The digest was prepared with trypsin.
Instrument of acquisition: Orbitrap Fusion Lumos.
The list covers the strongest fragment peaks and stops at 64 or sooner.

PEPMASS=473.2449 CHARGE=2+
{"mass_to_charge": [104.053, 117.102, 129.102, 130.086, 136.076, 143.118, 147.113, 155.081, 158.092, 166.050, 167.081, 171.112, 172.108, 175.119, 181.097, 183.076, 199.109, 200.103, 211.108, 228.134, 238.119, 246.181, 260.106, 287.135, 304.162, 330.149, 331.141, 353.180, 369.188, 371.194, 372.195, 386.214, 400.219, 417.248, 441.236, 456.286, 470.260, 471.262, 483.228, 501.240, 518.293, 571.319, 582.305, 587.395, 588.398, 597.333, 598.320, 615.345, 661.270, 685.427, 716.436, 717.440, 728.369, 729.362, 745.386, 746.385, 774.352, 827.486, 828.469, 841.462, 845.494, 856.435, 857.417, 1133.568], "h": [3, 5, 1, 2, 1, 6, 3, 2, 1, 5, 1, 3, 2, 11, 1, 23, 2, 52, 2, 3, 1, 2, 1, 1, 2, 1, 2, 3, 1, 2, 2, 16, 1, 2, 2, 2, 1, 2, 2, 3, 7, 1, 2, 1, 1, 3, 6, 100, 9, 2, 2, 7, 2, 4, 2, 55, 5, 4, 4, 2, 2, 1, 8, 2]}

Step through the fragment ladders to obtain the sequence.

In neutral form, the 2+ precursor at m/z 473.2449 has a mass of 944.475 Da.

The y ions, taken from the C-terminus, build up from water plus a proton (19.018):
y1 175.119: +156.101 = R
y2 304.162: +129.043 = E
y3 417.248: +113.086 = L/I
y4 518.293: +101.045 = T
y5 615.345: +97.052 = P
y6 746.385: +131.040 = M
From the final y ion to the full peptide (MH+): 199.10 = a gap that could be A + Q

Take a proton (1.007) as the start and read the b series from the N-terminus:
b2 200.103: +199.096 = a gap that could be A + Q
b3 331.141: +131.038 = M

Reading, N- to C-terminus: <199.096>MPTLER (unresolved stretches are given as masses). Any L could be I.

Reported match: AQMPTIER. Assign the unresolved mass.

199.096 = AQ (calculated 199.096)
Its calculated mass is 944.475 Da, and the precursor gives 944.475.

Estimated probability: 0.99
Identified fragments: M immonium 104.05; y1-NH3 158.09; int(PT-CO) 171.11; a2 172.11; y1 175.12; int(PT-H2O) 181.10; b2-NH3 183.08; int(PT) 199.11; b2 200.10; int(QM) 260.11; y2-NH3 287.14; y2 304.16; int(MPT) 330.15; b3 331.14; y3-NH3 400.22; y3 417.25; int(PTIE) 441.24; y4 518.29; y5-H2O 597.33; y5-NH3 598.32; y5 615.35; y6-H2O 728.37; y6-NH3 729.36; y6 746.39; y7-H2O 856.44; y7-NH3 857.42